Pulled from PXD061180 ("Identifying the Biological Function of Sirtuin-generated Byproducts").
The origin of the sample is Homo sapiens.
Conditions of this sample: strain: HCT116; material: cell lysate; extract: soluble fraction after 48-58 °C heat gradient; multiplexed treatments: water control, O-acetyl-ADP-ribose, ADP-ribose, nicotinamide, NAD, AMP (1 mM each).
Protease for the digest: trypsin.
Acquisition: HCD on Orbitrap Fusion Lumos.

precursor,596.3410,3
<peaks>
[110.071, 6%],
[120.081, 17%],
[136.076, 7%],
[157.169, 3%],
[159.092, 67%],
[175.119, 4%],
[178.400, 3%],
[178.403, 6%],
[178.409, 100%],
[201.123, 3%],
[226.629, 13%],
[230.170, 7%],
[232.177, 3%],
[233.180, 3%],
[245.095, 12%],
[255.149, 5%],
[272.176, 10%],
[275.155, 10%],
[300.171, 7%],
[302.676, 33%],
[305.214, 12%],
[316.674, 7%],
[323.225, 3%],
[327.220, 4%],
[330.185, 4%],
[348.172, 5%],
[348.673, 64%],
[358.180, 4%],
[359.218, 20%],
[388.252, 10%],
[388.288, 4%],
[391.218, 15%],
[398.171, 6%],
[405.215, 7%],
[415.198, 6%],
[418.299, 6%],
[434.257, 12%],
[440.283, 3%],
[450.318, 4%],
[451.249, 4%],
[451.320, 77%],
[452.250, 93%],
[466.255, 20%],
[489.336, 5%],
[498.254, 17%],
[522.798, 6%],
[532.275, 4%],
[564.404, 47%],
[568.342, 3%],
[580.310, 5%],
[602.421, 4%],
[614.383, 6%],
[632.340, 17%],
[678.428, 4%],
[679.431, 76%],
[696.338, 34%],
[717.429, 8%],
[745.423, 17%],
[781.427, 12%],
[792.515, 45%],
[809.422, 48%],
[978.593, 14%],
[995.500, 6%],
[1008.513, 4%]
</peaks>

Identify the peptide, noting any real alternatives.
[TMTpro]-M[Oxidation]PM[Oxidation]IWLDLK[TMTpro]
Est. probability: 0.99

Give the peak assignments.
y1: 451.320
y2: 564.404
y3: 679.431
y4: 792.515
y5: 978.593
b1: 452.250
b3: 696.338
b4: 809.422
b5: 995.500
y4-NH3^2+: 388.252
b3-CH4SO: 632.340
b4-CH4SO: 745.423
a4: 781.427
internal PM[Oxidation]: 245.095
internal IW-CO: 272.176
internal IW: 300.171
internal PM[Oxidation]I: 358.180
internal WLD: 415.198
imm W: 159.092
intact tag: 305.214

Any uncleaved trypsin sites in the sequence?
It has none.

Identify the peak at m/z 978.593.
The ion at m/z 978.593 is y5, corresponding to the last 5 residues (WLDLK), charge 1+.

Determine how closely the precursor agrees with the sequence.
By calculation the m/z is 596.3412, which means an error of -0.4 ppm.